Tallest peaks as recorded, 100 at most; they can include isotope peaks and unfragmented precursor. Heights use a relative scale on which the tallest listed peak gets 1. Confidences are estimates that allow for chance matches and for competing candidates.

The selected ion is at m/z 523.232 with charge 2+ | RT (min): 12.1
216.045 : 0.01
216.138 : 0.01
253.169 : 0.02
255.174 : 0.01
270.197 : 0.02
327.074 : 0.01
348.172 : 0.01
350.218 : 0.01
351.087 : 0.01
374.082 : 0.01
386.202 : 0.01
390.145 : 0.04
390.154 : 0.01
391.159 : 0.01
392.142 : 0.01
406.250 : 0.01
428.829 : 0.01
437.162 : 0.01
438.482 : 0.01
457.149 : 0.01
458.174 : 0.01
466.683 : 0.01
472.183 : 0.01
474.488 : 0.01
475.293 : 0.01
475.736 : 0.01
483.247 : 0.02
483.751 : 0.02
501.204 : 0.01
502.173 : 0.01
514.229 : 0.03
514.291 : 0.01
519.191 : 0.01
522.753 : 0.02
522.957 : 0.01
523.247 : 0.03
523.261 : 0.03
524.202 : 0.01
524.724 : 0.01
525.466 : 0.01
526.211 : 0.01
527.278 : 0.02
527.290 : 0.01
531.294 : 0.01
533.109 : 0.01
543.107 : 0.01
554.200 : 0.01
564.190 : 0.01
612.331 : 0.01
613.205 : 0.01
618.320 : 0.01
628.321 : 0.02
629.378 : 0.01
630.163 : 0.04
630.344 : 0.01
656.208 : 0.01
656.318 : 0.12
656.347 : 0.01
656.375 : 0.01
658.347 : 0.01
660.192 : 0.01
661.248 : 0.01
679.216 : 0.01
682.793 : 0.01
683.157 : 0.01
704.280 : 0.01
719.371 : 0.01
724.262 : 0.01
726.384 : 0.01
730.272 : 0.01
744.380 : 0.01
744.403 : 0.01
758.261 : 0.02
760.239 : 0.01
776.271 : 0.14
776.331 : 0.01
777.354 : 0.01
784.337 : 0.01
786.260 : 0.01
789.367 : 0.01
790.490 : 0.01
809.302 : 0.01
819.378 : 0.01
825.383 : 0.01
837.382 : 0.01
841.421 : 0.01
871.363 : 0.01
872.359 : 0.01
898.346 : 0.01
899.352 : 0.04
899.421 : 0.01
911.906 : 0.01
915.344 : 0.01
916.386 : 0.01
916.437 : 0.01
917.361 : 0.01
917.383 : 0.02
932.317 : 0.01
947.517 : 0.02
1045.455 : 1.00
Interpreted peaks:
  390.145 y2 +Y(ph)K
  519.191 y3 +E
  679.216 y4 +C(cam)
  776.271 y5 +P
  466.683 y6²⁺ +R
  270.197 b2 +LR
  527.278 b4 +PC(cam)
  656.318 b5 +E
  899.352 b6 +Y(ph)
  758.261 y5-H2O
  915.344 y6-NH3
  458.174 y6-NH3²⁺
  253.169 b2-NH3
  350.218 b3-NH3
  514.229 p-H2O²⁺
  1045.455 p
  533.109 C(cam)EY(ph) internal
  630.163 PC(cam)EY(ph) internal
Peptide: LRPC(cam)EY(ph)K (confidence 0.99)
PTMs: carbamidomethylation on C4 and phosphorylation on Y6; Chemical formula: C42H69N12O15PS; Intensity explained: 71%; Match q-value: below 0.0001; Protein's organism: Homo sapiens; Precursor neutral mass: 1044.449 Da; Order not shown by the fragments: none

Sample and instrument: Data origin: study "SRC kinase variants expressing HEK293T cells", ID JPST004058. The sample originates from Homo sapiens. Sample conditions: strain: HEK293T; material: cell lysate; extract: TiO2 phosphopeptide enrichment. Protease for the digest: trypsin.